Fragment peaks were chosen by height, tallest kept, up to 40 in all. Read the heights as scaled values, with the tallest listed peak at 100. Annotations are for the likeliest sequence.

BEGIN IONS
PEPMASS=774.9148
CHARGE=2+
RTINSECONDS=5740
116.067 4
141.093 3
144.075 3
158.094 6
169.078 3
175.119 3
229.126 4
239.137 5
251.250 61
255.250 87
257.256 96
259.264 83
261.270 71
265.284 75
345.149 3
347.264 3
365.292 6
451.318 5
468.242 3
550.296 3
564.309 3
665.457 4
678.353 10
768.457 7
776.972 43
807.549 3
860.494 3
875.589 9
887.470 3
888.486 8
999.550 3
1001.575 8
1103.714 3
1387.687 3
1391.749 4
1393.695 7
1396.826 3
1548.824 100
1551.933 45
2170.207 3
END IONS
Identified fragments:
175.119 → y(1)
999.550 → y(9)
550.296 → b(2)
158.094 → y(1)-NH3
229.126 → y(2)-NH3
1548.824 → precursor
Best candidate: [+304.2071]-NMLGNQMLPAR
Assignment confidence: uncertain
Observed mass: 1547.815 Da

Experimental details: Sample from Cricetulus griseus. The sample: run type: fraction series; strain: CHO-K1 GS; material: cells; extract: tryptic peptides, high pH reversed-phase fraction; fraction: fraction 4. The digesting enzyme was trypsin. These spectra were measured on timsTOF Pro.